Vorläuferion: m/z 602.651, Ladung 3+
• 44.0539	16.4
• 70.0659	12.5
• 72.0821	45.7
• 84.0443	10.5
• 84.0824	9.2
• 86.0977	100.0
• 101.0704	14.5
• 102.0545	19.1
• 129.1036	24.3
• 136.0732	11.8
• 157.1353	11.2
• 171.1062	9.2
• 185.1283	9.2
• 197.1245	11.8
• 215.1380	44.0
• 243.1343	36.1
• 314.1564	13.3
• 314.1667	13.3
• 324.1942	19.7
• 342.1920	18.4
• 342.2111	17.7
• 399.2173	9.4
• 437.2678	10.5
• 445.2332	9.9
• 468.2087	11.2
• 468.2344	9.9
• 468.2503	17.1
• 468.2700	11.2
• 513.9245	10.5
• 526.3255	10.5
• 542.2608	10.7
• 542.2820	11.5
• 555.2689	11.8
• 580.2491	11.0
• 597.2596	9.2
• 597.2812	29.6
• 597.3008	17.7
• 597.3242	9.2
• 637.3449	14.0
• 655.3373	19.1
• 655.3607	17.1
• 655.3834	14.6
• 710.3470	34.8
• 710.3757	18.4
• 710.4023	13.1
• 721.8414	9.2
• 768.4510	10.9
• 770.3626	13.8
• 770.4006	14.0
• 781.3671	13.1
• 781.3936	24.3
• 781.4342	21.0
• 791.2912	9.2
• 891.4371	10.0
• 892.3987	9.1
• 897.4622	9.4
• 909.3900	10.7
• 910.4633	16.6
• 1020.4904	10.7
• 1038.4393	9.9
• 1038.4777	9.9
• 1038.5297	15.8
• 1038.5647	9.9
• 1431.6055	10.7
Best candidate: EIVIEALEQALESAYK
Conf.: confident, 99%
Close rivals: none
Modified residues: none
Elemental formula: C81H132N18O28
Cleavages seen: 9 of 15
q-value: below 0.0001
Taxon: Limosilactobacillus reuteri
Residues the ladder does not order: E1-I2, I4-A6, S13-K16
Peak identities: y4 (468.2503), y5 (597.2812), y6 (710.3757), y7 (781.3936), y9 (1038.5297), b2 (243.1343), b3 (342.2111), b6 (655.3607), b7 (768.4510), b8 (897.4622), y1-H2O (129.1036), y5-NH3 (580.2491), y8-H2O (891.4371), y9-H2O (1020.4904), b3-H2O (324.1942), b4-H2O (437.2678), b6-H2O (637.3449), a1 (102.0545), a2 (215.1380), internal AL-CO (157.1353), internal AL (185.1283), internal IEA (314.1667), immonium V (72.0821), immonium E-H2O (84.0443), immonium K-NH3 (84.0824), immonium L/I (86.0977), immonium Q (101.0704), immonium Y (136.0732)

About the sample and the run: The study characterizes membrane vesicles shed by Lactobacillus species and compares the protein content of purified vesicles with that of the producing cell pellets. Vesicles and pellets were harvested at 60 h from anaerobic MRS cultures in biological triplicate and analysed by shotgun proteomics. Digestion protease: trypsin. The data come from TripleTOF 5600.